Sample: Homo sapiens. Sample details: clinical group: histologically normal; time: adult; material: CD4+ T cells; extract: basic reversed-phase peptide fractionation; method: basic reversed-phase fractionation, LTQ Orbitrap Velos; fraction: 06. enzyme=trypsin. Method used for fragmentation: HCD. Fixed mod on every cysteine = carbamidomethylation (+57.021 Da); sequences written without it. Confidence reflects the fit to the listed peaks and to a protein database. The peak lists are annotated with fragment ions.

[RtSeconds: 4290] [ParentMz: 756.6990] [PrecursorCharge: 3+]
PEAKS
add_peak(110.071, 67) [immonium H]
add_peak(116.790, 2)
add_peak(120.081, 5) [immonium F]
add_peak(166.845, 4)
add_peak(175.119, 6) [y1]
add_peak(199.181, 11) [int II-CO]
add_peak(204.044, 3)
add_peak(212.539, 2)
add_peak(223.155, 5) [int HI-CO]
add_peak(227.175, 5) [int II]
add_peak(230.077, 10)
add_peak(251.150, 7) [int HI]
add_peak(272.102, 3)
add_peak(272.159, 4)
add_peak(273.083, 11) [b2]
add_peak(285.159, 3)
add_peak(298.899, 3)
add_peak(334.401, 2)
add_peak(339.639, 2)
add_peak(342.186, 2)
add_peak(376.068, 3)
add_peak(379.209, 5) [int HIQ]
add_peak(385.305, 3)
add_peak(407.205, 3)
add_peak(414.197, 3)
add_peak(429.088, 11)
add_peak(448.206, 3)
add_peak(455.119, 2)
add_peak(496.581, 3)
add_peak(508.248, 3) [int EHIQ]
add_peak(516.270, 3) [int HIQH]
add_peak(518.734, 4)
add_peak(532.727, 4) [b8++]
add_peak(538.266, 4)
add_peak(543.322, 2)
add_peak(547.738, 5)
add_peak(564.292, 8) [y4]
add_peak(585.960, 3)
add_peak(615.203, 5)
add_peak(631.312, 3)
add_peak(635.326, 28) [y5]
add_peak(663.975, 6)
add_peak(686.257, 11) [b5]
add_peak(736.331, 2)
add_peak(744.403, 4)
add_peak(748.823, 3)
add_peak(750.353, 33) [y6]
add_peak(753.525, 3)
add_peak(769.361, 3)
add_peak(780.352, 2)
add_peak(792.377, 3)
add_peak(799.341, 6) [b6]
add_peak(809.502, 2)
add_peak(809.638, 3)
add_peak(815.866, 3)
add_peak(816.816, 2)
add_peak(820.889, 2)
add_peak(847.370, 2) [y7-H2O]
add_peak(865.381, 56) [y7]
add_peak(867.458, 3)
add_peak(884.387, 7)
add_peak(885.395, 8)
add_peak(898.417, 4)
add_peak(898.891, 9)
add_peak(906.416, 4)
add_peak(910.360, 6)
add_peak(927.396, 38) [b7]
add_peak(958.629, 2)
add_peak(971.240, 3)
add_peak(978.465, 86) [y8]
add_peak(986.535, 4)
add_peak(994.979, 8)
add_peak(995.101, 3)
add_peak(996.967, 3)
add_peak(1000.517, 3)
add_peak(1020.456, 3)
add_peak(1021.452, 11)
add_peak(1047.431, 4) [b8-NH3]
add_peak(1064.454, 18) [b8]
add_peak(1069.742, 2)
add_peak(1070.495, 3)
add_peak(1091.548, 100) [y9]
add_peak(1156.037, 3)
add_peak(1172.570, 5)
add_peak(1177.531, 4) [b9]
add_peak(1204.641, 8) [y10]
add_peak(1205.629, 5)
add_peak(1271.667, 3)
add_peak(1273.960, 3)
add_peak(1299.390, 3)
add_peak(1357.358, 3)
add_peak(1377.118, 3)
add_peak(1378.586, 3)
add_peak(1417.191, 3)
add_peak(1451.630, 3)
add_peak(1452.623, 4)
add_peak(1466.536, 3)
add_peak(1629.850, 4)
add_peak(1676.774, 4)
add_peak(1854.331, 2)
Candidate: (carb)-NN(deam)FEHIQHIIIDDAQNFR [55%] or (carb)-N(deam)NFEHIQHIIIDDAQNFR [40%]
Source protein: Schlafen family member 5 (SLFN5, Q08AF3)
Organism: Homo sapiens